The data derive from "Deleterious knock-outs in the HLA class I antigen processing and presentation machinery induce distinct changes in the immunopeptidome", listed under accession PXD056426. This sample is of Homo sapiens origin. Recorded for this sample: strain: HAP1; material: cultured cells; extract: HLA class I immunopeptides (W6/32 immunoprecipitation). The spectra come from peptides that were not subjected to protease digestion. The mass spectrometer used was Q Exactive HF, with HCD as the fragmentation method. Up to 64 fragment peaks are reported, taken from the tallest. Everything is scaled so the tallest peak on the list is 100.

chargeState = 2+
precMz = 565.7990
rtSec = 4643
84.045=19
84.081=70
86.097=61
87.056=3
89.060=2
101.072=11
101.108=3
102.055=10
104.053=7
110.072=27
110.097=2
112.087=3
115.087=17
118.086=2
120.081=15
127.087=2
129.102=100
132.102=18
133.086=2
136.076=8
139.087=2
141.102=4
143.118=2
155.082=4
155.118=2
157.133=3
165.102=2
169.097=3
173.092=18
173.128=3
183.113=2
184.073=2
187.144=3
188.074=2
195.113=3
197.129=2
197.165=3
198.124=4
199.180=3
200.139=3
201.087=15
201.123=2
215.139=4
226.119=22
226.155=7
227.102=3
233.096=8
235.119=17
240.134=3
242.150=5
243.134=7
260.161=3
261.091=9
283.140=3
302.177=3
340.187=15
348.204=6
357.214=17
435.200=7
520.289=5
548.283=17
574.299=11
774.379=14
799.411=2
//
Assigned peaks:
84.045  imm(E-18)
86.097  imm(L/I)
101.072  imm(Q)
102.055  imm(E)
110.072  imm(H)
132.102  y1
173.092  a2
201.087  b2
242.150  y2-18
243.134  y2-17
260.161  y2
340.187  y3-17
348.204  internal PHL
357.214  y3
435.200  b4
520.289  a5
548.283  b5
574.299  internal PHLPE
774.379  b7
First choice: AEPHLPEPQL [confident]
Chemical formula: C51H79N13O16; Calculated mass: 1129.5768 Da; Precursor error: +5.9 ppm; Explained intensity: 43%; Bonds covered: 6 of 9